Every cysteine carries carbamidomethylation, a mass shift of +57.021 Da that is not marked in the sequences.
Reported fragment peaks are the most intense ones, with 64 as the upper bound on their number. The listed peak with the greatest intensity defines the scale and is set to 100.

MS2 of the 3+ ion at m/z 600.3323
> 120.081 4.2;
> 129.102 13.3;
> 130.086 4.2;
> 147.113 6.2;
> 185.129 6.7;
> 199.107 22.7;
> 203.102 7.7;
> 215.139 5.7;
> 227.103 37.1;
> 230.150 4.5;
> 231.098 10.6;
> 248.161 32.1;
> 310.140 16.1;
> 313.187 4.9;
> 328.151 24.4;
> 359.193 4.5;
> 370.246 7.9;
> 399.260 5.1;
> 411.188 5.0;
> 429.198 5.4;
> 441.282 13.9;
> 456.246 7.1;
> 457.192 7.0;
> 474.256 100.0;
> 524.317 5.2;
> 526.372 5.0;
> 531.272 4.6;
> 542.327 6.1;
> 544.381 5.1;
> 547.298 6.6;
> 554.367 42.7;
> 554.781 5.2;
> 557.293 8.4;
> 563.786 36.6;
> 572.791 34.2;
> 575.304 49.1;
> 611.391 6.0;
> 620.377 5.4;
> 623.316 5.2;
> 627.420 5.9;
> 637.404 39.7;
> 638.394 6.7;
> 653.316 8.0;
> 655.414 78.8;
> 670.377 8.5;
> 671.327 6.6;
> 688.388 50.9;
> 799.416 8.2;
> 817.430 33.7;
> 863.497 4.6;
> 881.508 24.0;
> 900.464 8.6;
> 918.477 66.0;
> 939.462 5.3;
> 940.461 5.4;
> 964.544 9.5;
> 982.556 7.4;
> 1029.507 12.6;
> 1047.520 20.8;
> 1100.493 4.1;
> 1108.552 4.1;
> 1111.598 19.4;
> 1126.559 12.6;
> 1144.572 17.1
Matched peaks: {"147.11": "y1", "248.16": "y2", "474.26": "y4", "575.30": "y5", "688.39": "y6", "817.43": "y7", "918.48": "y8", "1047.52": "y9", "1144.57": "y10", "572.79": "y10++", "623.32": "y11++", "370.25": "b3", "441.28": "b4", "554.37": "b5", "655.41": "b6", "881.51": "b8", "982.56": "b9", "1111.60": "b10", "129.10": "y1-H2O", "130.09": "y1-NH3", "230.15": "y2-H2O", "359.19": "y3-H2O", "456.25": "y4-H2O", "557.29": "y5-H2O", "670.38": "y6-H2O", "799.42": "y7-H2O", "900.46": "y8-H2O", "1029.51": "y9-H2O", "1126.56": "y10-H2O", "563.79": "y10-H2O++", "120.08": "b2-H2O++", "637.40": "b6-H2O", "863.50": "b8-H2O", "964.54": "b9-H2O", "547.30": "b10-H2O++", "526.37": "a5", "627.42": "a6", "185.13": "LA internal", "199.11": "TP internal", "203.10": "ET-CO internal", "215.14": "LT internal", "227.10": "PE internal", "231.10": "ET internal", "310.14": "TPE-H2O internal", "313.19": "QLA internal", "328.15": "TPE internal", "399.26": "LALT internal", "429.20": "TPET internal", "457.19": "PETE internal", "671.33": "PETELT internal"}
Best match: KQLALTPETELTPETK [high, 99%]
Molecular formula: C79H135N19O28
Calculated monoisotopic mass: 1797.9724 Da
Precursor mass error: +1.5 ppm
Share of listed intensity explained: 93%
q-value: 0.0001
Species: Pisum sativum

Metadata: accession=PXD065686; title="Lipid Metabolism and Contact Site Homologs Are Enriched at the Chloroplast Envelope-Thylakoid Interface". The sample was obtained from Lathyrus oleraceus. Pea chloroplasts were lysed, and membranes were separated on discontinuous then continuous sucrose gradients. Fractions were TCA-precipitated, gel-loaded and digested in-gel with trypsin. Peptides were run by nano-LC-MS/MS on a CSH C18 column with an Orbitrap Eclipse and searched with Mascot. The sample: material: chloroplast membrane fraction; extract: sucrose gradient membrane fraction, in-gel tryptic digest. The digest was prepared with trypsin. The peptides were measured on Orbitrap Eclipse.